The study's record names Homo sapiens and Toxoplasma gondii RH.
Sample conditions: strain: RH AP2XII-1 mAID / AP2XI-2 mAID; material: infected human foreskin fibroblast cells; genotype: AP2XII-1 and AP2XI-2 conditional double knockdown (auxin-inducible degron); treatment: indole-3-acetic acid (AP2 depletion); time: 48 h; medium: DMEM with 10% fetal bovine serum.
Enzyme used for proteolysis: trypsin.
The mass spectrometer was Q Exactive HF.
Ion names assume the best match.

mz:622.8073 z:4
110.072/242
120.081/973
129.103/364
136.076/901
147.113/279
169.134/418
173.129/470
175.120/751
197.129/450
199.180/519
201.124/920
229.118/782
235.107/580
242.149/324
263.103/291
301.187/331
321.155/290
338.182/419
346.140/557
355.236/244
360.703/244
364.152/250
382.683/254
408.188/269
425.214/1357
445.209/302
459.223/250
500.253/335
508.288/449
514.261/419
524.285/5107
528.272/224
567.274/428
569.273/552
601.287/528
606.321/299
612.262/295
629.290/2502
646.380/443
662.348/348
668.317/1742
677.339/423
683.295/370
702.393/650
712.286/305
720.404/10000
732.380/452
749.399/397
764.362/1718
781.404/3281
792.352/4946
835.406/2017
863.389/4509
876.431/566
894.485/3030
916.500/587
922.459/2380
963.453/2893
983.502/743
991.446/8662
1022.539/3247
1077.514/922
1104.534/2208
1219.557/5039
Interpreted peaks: 175.120 is y1 +R, 338.182 is y2 +Y, 425.214 is y3 +S, 524.285 is y4 +V, 720.404 is y6 +PV, 360.703 is y6(2+), 922.459 is y8 +SD, 229.118 is b2 +DL, 500.253 is b4 +RD, 629.290 is b5 +E, 792.352 is b6 +Y, 863.389 is b7 +A, 991.446 is b8 +Q, 1104.534 is b9 +I, 1219.557 is b10 +D, 321.155 is y2-17, 408.188 is y3-17, 606.321 is y5-17, 702.393 is y6-18, 612.262 is b5-17, 201.124 is a2, 764.362 is a6, 963.453 is a8, 169.134 is int. PV-28, 197.129 is int. PV, 235.107 is int. YA, 242.149 is int. QI, 263.103 is int. DF, 346.140 is int. EYA-18, 364.152 is int. EYA, 514.261 is int. LRDE, 120.081 is imm. F, 136.076 is imm. Y
Sequence: DLRDEYAQIDFTVSDPVVSYR (prob. 0.99)
Mods: none
Molecular formula: C110H166N28O38
Mass error: +3.3 ppm
Cleavages seen: 14 of 20
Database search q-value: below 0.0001
Protein: Elongation factor 2, putative (BN1205_043820, B6KID3)
Protein positions: 534-554